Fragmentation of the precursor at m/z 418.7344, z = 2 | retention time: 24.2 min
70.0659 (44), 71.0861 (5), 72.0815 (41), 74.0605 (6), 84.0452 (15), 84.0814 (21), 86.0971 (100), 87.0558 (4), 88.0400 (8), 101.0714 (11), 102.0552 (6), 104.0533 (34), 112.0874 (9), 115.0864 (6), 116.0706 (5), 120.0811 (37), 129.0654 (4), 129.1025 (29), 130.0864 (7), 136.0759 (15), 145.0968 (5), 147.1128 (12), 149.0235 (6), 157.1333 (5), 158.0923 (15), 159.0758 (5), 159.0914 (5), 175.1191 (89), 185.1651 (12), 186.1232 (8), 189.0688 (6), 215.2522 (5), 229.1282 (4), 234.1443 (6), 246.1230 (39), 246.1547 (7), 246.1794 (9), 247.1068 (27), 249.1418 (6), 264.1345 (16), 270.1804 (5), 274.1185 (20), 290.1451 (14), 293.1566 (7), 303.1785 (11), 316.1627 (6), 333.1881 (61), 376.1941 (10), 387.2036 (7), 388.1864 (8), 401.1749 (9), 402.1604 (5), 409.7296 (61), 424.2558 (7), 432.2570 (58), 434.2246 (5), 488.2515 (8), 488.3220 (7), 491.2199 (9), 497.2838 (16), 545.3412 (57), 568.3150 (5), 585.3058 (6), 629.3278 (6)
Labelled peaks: y1 (175.1191), y2 (246.1547), y3 (333.1881), y4 (432.2570), y5 (545.3412), y1-NH3 (158.0923), y2-NH3 (229.1282), y3-NH3 (316.1627), b2-H2O (274.1185), b3-H2O (387.2036), b3-NH3 (388.1864), a1 (101.0714), a2 (264.1345), p-H2O++ (409.7296), SA internal (159.0758), immonium V (72.0815), immonium Q-NH3 (84.0452), immonium L/I (86.0971), immonium R-NH3 (112.0874), immonium Y (136.0759)
Peptide: QYLVSAR, near certain, 99%
Mods: none; Chemical formula: C37H61N11O11; Theoretical neutral mass: 835.4552 Da; Intensity explained: 55%; Cleavages seen: 5 of 6; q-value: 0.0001; Protein match: Deazaflavin-dependent nitroreductase (FRAAL5133, Q0RFH0); Position in protein: 72-78; Observed mass: 835.454 Da; Order not shown by the fragments: Q1-Y2

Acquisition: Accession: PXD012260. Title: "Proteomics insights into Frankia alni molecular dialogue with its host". The sample was prepared from Frankia alni ACN14a. Conditions of this sample: strain: ACN14a. Proteins were digested with trypsin. Spectrometer: Q Exactive.